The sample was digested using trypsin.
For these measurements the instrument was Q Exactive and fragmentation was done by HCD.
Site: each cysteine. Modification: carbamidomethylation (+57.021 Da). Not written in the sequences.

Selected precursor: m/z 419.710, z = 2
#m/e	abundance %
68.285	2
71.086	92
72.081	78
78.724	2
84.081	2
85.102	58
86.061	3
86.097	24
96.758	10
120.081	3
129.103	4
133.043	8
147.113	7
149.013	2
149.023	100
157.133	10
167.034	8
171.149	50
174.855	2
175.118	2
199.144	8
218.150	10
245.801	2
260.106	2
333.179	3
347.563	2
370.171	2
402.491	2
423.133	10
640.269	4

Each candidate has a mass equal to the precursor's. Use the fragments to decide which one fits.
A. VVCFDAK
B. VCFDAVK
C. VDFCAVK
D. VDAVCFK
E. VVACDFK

Answer: A
Per candidate, the matched b and y ions number 6 for A, 3 for B, 2 for C, 2 for D and 4 for E.

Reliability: very likely
Fragment annotation: 72.081 = V immonium, 84.081 = K-NH3 immonium, 120.081 = F immonium, 129.103 = y1-H2O, 133.043 = C(cam) immonium, 147.113 = y1, 171.149 = a2, 199.144 = b2, 218.150 = y2, 333.179 = y3, 370.171 = y6++, 423.133 = int CFD, 640.269 = y5